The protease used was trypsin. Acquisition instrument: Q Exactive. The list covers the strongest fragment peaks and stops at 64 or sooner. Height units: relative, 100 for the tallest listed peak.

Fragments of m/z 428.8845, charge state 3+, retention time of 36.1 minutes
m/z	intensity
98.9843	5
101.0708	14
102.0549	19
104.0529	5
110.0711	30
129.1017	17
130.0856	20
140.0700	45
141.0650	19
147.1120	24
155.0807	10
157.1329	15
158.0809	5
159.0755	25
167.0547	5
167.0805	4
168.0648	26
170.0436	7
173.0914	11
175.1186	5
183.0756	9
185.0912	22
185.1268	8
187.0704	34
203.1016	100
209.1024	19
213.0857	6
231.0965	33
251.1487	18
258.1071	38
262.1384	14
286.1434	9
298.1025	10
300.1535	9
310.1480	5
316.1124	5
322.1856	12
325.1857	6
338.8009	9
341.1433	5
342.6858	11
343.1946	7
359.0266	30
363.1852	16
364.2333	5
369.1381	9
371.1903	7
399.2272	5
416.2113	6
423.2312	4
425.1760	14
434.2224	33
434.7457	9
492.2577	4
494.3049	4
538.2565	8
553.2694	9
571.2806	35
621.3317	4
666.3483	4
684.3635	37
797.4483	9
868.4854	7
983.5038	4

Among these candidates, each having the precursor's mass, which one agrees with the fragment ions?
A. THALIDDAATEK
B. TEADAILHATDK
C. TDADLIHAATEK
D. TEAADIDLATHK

B, i.e. TEADAILHATDK. Counting the matched b and y ions gives 3 for A, 15 for B, 1 for C and 8 for D.

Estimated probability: 99%
Interpreted peaks:
mz,ion
147.1120,y1
262.1384,y2
363.1852,y3
434.2224,y4
571.2806,y5
286.1434,y5++
684.3635,y6
342.6858,y6++
797.4483,y7
399.2272,y7++
868.4854,y8
434.7457,y8++
983.5038,y9
492.2577,y9++
231.0965,b2
129.1017,y1-H2O
130.0856,y1-NH3
173.0914,y3-H2O++
416.2113,y4-H2O
209.1024,y4-NH3++
553.2694,y5-H2O
666.3483,y6-H2O
213.0857,b2-H2O
203.1016,a2
157.1329,int AI-CO
159.0755,int AD-CO
185.1268,int AI
187.0704,int AD
251.1487,int LH
258.1071,int ADA
298.1025,int EAD-H2O
300.1535,int DAI
310.1480,int HAT
316.1124,int EAD
322.1856,int LHA
364.2333,int ILH
371.1903,int ADAI
423.2312,int LHAT
425.1760,int HATD
102.0549,immonium E
110.0711,immonium H